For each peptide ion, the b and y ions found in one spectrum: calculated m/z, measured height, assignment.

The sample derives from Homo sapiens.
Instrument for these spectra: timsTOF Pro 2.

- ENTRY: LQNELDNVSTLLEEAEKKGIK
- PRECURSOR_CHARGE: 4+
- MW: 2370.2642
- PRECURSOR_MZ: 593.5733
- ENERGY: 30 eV
[317.218,57] y3, [445.313,100] y4,
[451.769,63] y8^2+, [485.235,97] b4,
[572.832,26] y10^2+, [573.408,23] y5,
[598.320,28] b5, [629.374,83] y11^2+,
[679.898,29] y12^2+, [702.451,28] y6,
[713.346,26] b6, [723.414,35] y13^2+,
[827.389,12] b7, [829.970,51] y15^2+,
[902.531,13] y8, [1031.573,24] y9,
[1056.545,28] b19^2+, [1144.657,13] y10
//

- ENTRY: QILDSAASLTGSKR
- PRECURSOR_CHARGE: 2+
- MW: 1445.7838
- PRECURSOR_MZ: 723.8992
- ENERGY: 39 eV
[303.214,35] y2, [447.267,82] y4,
[548.315,40] y5, [661.399,40] y6,
[748.431,100] y7, [819.468,42] y8,
[890.505,40] y9, [977.537,18] y10,
[1092.564,35] y11, [1205.648,62] y12
//

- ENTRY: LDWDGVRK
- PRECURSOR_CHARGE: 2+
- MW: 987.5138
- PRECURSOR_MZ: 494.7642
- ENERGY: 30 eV
[303.214,78] y2, [459.304,100] y4,
[574.331,41] y5, [760.410,17] y6,
[875.437,22] y7
//

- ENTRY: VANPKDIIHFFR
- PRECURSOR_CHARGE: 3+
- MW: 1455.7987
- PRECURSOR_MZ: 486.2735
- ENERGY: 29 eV
[303.661,26] y4^2+, [322.187,100] y2,
[382.208,12] b4, [416.745,93] y6^2+,
[469.256,64] y3, [538.306,45] y8^2+,
[586.832,68] y9^2+, [606.315,93] y4,
[719.399,23] y5, [832.483,50] y6,
[947.510,47] y7, [1075.605,28] y8,
[1172.657,12] y9
//

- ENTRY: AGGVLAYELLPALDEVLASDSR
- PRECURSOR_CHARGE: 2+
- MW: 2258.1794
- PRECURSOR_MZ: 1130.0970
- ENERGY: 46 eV
[377.178,37] y3, [398.240,28] b5,
[464.210,59] y4, [469.277,48] b6,
[535.247,11] y5, [632.340,11] b7,
[648.331,26] y6, [747.400,11] y7,
[761.383,15] b8, [874.467,67] b9,
[876.442,48] y8, [987.551,99] b10,
[991.469,24] y9, [1104.553,13] y10,
[1155.641,14] b12, [1175.590,46] y11,
[1272.643,100] y12, [1385.727,29] y13,
[1498.811,32] y14
//

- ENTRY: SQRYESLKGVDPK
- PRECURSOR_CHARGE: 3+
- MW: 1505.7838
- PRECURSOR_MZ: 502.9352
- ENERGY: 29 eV
[244.166,96] y2, [359.193,86] y3,
[372.199,54] b3, [376.172,72] b6^2+,
[515.282,22] y5, [525.272,44] b9^2+,
[574.807,11] b10^2+, [632.320,40] b11^2+,
[664.305,64] b5, [680.846,9] b12^2+,
[751.337,100] b6, [864.421,42] b7,
[992.516,17] b8, [1049.537,30] b9,
[1263.633,9] b11
//

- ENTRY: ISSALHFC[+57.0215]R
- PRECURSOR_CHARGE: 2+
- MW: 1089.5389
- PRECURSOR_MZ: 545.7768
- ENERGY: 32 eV
[335.150,33] y2, [359.193,100] b4,
[482.218,90] y3, [619.277,52] y4,
[732.361,56] y5, [803.398,15] y6,
[890.430,40] y7, [977.462,49] y8
//

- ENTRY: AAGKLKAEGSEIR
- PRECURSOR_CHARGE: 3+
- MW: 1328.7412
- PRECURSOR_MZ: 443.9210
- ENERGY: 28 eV
[288.203,17] y2, [417.246,35] y3,
[441.282,34] b5, [445.241,18] y8^2+,
[504.278,63] y4, [561.299,47] y5,
[565.830,36] y10^2+, [569.377,36] b6,
[594.341,28] y11^2+, [629.859,15] y12^2+,
[690.342,23] y6, [761.379,100] y7,
[889.474,17] y8, [1002.558,35] y9,
[1130.653,21] y10
//

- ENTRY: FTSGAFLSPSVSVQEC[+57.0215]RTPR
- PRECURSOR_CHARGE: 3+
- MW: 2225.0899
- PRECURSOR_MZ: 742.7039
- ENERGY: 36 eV
[249.123,27] b2, [272.172,8] y2,
[393.177,34] b4, [464.214,19] b5,
[473.730,33] y7^2+, [523.264,22] y8^2+,
[529.320,29] y4, [566.780,19] y9^2+,
[611.282,18] b6, [659.830,10] y11^2+,
[689.351,60] y5, [708.357,49] y12^2+,
[751.873,25] y13^2+, [808.415,19] y14^2+,
[811.398,28] b8, [881.949,52] y15^2+,
[908.451,40] b9, [917.467,41] y16^2+,
[945.978,49] y17^2+, [946.452,16] y7,
[989.494,100] y18^2+, [995.483,22] b10,
[1040.018,20] y19^2+, [1045.521,31] y8,
[1132.553,36] y9, [1408.711,21] b14,
[1415.706,25] y12
//

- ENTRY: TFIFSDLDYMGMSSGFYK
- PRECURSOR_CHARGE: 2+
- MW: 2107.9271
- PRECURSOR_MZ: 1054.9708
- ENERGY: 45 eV
[249.123,14] b2, [362.207,16] b3,
[457.245,81] y3, [509.276,32] b4,
[514.266,100] y4, [601.298,36] y5,
[819.371,19] y7, [876.392,64] y8,
[1007.432,14] y9, [1600.666,33] y14
//

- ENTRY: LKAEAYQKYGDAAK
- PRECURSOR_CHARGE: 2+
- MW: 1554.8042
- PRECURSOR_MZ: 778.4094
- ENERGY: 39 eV
[242.186,46] b2, [404.214,35] y4,
[442.266,28] b4, [461.235,18] y5,
[513.303,30] b5, [624.299,41] y6,
[676.366,27] b6, [752.394,82] y7,
[804.425,14] b7, [880.452,62] y8,
[932.520,82] b8, [1043.516,31] y9,
[1095.583,35] b9, [1114.553,100] y10,
[1243.595,31] y11, [1267.632,15] b11,
[1314.632,65] y12, [1338.669,14] b12
//